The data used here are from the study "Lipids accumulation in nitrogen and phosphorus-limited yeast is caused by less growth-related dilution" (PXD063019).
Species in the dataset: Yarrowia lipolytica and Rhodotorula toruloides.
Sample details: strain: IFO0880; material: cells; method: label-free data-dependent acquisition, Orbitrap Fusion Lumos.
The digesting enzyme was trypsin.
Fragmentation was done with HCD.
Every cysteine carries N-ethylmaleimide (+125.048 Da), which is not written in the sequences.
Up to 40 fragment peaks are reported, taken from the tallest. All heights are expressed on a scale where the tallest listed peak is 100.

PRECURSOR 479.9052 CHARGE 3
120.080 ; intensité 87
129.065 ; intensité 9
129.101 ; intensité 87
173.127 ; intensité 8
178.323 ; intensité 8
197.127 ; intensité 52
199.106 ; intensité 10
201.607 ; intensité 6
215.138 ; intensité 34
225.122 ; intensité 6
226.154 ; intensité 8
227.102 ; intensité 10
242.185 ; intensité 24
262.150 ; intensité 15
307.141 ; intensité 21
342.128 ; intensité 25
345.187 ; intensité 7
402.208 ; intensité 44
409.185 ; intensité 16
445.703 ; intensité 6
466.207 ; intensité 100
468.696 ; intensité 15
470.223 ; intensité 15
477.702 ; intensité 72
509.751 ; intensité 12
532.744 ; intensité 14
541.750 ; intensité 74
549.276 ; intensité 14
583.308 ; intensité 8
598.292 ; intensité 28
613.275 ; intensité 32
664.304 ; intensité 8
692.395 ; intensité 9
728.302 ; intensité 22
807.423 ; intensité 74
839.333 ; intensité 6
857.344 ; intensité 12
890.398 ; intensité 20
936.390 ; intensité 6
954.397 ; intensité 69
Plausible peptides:
  EILKPEDFGM(ox)SR [almost certain, 99%]
Chemical formula: C62H100N16O21S; Precursor mass error: -2.2 ppm; Intensity explained: 84%; Backbone bonds with an ion: 9 of 11; Neutral mass: 1436.694 Da; Termini: one end was not made by the enzyme; Order not fixed by the main ion series: E1-I2, S11-R12
Annotated peaks: 120.080 immonium F, 199.106 int. PE-CO, 215.138 a2, 225.122 b2-H2O, 226.154 int. KP, 227.102 int. PE, 242.185 int. LK, 262.150 y2, 307.141 y5^2, 342.128 int. PED, 345.187 y3-CH4SO, 402.208 y4-CH4SO, 409.185 y3, 445.703 y8-CH4SO^2, 466.207 y4, 468.696 y8-H2O^2, 470.223 int. KPED, 477.702 y8^2, 509.751 y9-CH4SO^2, 532.744 y9-H2O^2, 541.750 y9^2, 549.276 y5-CH4SO, 598.292 y10^2, 613.275 y5, 664.304 y6-CH4SO, 692.395 b6-H2O, 728.302 y6, 807.423 b7-H2O, 839.333 y7-H2O, 857.344 y7, 890.398 y8-CH4SO, 936.390 y8-H2O, 954.397 y8